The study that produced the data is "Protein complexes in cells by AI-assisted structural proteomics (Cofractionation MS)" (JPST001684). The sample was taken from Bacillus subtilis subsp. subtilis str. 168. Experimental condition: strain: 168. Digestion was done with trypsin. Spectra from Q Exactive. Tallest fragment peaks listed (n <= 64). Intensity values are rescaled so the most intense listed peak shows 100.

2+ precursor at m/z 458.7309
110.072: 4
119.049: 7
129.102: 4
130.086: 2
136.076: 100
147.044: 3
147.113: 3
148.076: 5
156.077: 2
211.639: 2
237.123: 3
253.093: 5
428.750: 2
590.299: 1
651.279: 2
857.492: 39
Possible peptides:
  DHIM[+15.9949]VSAK (prob. 90%)
Modifications: oxidation on M4 | Chemical formula: C38H65N11O13S | Error: -1.3 ppm | Share of listed intensity explained: 10% | Bonds covered: 2 of 7 | Protein match: GTPase HflX (hflX, P94478) | Location: 336-343
Ion assignments:
110.072: 4 (immonium H)
119.049: 7 (n/a)
129.102: 4 (y1-H2O+)
130.086: 2 (y1-NH3+)
136.076: 100 (n/a)
147.044: 3 (n/a)
147.113: 3 (y1+)
148.076: 5 (n/a)
156.077: 2 (n/a)
211.639: 2 (n/a)
237.123: 3 (n/a)
253.093: 5 (b2+)
428.750: 2 (n/a)
590.299: 1 (n/a)
651.279: 2 (n/a)
857.492: 39 (n/a)